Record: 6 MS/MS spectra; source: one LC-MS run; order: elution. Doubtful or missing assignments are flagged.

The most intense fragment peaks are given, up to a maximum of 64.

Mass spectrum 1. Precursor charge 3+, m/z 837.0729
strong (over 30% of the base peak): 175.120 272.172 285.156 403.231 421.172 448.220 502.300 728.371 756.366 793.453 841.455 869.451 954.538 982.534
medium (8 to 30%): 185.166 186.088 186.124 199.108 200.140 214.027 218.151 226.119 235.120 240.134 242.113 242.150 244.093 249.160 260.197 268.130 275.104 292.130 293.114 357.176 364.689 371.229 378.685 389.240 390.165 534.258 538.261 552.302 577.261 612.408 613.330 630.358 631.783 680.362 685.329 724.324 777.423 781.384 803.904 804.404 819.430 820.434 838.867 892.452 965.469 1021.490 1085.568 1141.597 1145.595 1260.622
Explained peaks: y2 +AK = 218.151 | y4 +GQ = 403.231 | y5 +V = 502.300 | y6 +Q = 630.358 | y7 +F = 777.423 | y8 +D = 892.452 | y9 +E = 1021.490 | b6 = 685.329 | b7 +A = 756.366 | b7²⁺ = 378.685 | b8 +I = 869.451 | b9 +I = 982.534 | b10 +Y = 1145.595 | b11 +N[Deamidated] = 1260.622 | y2-H2O = 200.140 | y6-NH3 = 613.330 | a7 = 728.371 | a8 = 841.455 | a9 = 954.538 | int QVG = 285.156
Suggested sequence: TSRPENAIIYN[Deamidated]NNEDFQVGQAK
Conf.: highly likely
Lower-ranked matches: TSRPENAIIYNN[Deamidated]NEDFQVGQAK (less likely); TSRPENAIIYNNN[Deamidated]EDFQVGQAK (less likely)
Elemental formula: C107H165N31O39
Cleavages seen: 13 of 21
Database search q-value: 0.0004

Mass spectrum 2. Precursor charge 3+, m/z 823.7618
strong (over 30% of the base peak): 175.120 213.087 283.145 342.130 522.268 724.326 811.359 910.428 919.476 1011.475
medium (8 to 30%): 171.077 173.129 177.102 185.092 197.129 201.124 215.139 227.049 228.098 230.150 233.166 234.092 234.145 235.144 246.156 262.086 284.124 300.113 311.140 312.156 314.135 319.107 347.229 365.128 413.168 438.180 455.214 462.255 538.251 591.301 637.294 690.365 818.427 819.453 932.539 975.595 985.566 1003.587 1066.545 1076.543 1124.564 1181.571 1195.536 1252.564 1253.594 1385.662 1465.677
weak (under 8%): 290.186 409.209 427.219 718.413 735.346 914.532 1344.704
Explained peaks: y1 +R = 175.120 | y2 +A = 246.156 | y4 +FE = 522.268 | y5 +D = 637.294 | y6 +S = 724.326 | y7 +S = 811.359 | y8 +V = 910.428 | y9 +T = 1011.475 | y10 +I = 1124.564 | y11 +E = 1253.594 | y13 +PD = 1465.677 | b6 = 718.413 | b7 +T = 819.453 | b8 +I = 932.539 | b9 +A = 1003.587 | b12 +PDE = 1344.704 | b8-H2O = 914.532 | b9-H2O = 985.566 | a2 = 233.166 | int TV-CO = 173.129 | int PD-CO = 185.092 | int TI-H2O = 197.129 | int TV = 201.124 | int PD = 213.087 | int TI = 215.139 | int TK = 230.150 | int APD = 284.124 | int PDE = 342.130 | int APDE = 413.168 | int PDEI = 455.214
Suggested sequence: LFTKIDTIAPDEITVSSDFEAR via the M+1 peak
Conf.: highly likely
Lower-ranked matches: none found
Elemental formula: C110H174N26O38
Cleavages seen: 14 of 21
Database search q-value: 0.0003

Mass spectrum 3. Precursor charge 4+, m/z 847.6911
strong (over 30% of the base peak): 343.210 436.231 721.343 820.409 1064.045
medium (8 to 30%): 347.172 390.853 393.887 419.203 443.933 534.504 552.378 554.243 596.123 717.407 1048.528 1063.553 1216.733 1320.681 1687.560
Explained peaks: y3 +PAR = 343.210 | y12 = 1320.681 | y19²⁺ = 1063.553 | b3 +[Carbamidomethyl]-HLQ = 436.231 | b6 +PGM = 721.343 | b7 +V = 820.409 | b3-NH3 = 419.203 | y19²⁺ M+1 = 1064.045
Suggested sequence: [Carbamidomethyl]-HLQPGMVLTVEPGIYFIDHLLDEALADPAR
Conf.: less likely
Lower-ranked matches: none found

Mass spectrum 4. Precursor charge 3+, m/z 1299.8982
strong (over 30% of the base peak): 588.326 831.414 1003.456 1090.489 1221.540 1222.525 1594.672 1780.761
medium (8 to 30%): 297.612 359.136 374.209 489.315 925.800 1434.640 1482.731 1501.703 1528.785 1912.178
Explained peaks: y4 = 588.326 | y6 +QD = 831.414 | y8 +GD = 1003.456 | y9 +S = 1090.489 | y10 +M = 1221.540 | y12 +NV = 1434.640 | y13 +C[Carbamidomethyl] = 1594.672 | y15 +SV = 1780.761 | b3 +GWD = 359.136 | int PIY = 374.209
Suggested sequence: GWDLMQNIMNDMPIYMYSVC[Carbamidomethyl]NVMSGDQDNWLR via the M+1 peak
Conf.: more likely than not
Lower-ranked matches: GWDLMQNIMN[Deamidated]DMPIYMYSVC[Carbamidomethyl]NVMSGDQDNWLR (less likely); GWDLMQN[Deamidated]IMNDMPIYMYSVC[Carbamidomethyl]NVMSGDQDNWLR (less likely)

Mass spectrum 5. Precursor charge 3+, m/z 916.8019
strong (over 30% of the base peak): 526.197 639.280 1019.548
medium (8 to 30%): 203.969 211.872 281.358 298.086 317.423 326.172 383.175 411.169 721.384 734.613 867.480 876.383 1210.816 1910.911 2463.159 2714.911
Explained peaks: y6 = 721.384 | y9 +GLQ = 1019.548 | b3 +C[Pyro-carbamidomethyl]GP = 298.086 | b4 +I = 411.169 | b5 +D = 526.197 | b6 +L = 639.280 | a4 = 383.175 | int PID = 326.172
Suggested sequence: C[Pyro-carbamidomethyl]GPIDLLFVLDSSESIGLQNFEIAK
Conf.: about even
Lower-ranked matches: none found

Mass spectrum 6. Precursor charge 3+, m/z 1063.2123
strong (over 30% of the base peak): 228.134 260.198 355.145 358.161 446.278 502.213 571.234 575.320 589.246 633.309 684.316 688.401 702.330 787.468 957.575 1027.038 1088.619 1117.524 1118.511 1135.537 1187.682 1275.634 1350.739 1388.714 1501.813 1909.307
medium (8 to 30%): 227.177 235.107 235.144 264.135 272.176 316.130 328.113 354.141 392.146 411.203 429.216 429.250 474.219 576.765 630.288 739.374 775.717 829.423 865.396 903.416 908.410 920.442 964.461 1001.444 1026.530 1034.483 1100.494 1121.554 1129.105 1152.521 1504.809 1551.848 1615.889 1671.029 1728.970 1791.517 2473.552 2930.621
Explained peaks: y2 +IK = 260.198 | y3 +W = 446.278 | y4 +E = 575.320 | y5 +L = 688.401 | y6 +V = 787.468 | y8 +GL = 957.575 | y9 +M = 1088.619 | y10 +V = 1187.682 | y11 +Y = 1350.739 | y17²⁺ = 1026.530 | b2 +VQ = 228.134 | b9 = 920.442 | b10 +N = 1034.483 | b11 +T = 1135.537 | y3-NH3 = 429.250 | b8-H2O = 739.374 | b9-NH3 = 903.416 | b11-H2O = 1117.524 | b11-NH3 = 1118.511 | int PPC[Carbamidomethyl] = 355.145 | int LEW-H2O = 411.203 | int LEW = 429.216 | int PPC[Carbamidomethyl]F = 502.213 | int PPC[Carbamidomethyl]FS = 589.246 | int PPC[Carbamidomethyl]FSI = 702.330 | y17²⁺ M+1 = 1027.038
Suggested sequence: VQAGNSSLYNTPPC[Carbamidomethyl]FSIYVMGLVLEWIK via the M+1 peak
Conf.: highly likely
Lower-ranked matches: none found
Elemental formula: C147H224N34O41S2
Cleavages seen: 13 of 27
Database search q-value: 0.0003

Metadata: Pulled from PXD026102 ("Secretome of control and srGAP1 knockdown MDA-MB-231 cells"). Species sampled: Homo sapiens. Sample details: strain: MDA-MB-231; material: conditioned medium (secretome); health: breast cancer; time: 48 h conditioning. Cleaved with trypsin. Analysis was carried out on Q Exactive HF.